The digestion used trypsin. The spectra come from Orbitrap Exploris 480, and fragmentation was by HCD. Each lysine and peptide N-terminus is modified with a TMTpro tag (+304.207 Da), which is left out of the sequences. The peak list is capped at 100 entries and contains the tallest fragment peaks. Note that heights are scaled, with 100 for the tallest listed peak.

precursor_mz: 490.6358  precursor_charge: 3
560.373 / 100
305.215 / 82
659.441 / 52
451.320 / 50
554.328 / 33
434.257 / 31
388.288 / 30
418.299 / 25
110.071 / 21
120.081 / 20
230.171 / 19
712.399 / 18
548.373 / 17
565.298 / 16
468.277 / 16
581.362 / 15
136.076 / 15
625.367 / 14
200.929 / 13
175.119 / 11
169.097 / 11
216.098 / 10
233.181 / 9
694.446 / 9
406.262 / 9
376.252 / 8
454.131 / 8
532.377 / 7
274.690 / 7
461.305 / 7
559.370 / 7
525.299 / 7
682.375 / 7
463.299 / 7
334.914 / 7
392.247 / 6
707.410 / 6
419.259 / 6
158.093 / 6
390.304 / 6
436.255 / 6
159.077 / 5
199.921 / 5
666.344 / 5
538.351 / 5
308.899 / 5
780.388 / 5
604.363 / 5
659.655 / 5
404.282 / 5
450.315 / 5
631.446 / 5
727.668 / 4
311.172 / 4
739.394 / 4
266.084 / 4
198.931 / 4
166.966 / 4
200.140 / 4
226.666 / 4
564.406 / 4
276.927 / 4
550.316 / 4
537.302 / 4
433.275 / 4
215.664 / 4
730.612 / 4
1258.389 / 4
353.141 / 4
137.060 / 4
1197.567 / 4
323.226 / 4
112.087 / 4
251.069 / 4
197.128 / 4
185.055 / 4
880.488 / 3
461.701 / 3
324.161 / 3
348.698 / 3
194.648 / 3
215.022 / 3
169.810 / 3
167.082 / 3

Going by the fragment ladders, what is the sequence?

A neutral mass of 1468.886 Da follows from the precursor at m/z 490.6358 with charge 3+.

y ladder as read from the C-terminus, with water plus a proton (19.018) as the base:
y1 451.320: +432.302 = K(+304.21)
y2 554.328: +103.008 = C
y3 625.367: +71.039 = A
y4 712.399: +87.032 = S
Gap between the last y ion and the whole peptide (MH+): 757.49 = a stretch that the mass alone does not identify

From a start of one proton (1.007), the b ions read from the N-terminal end:
b1 418.299: +417.292 = L/I with the terminal +304.21
b3 560.373: +142.074 = a gap consistent with A + A
b4 659.441: +99.068 = V

Between the cleavages of b 659.441 and y 712.399, by the precursor mass: 99.06 = V

These singly charged ions give only part of the sequence: L[142.074 Da]VVSACK. Any L could be I.

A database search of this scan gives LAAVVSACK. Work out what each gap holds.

142.074 Da is AA, whose residues add up to 142.074.
The peptide's calculated mass is 1468.893 Da.

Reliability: 99%
Assignments:
305.22 tag ion
390.30 a1
418.30 b1
451.32 y1
532.38 a3
537.30 y2-NH3
554.33 y2
560.37 b3
625.37 y3
631.45 a4
659.44 b4
712.40 y4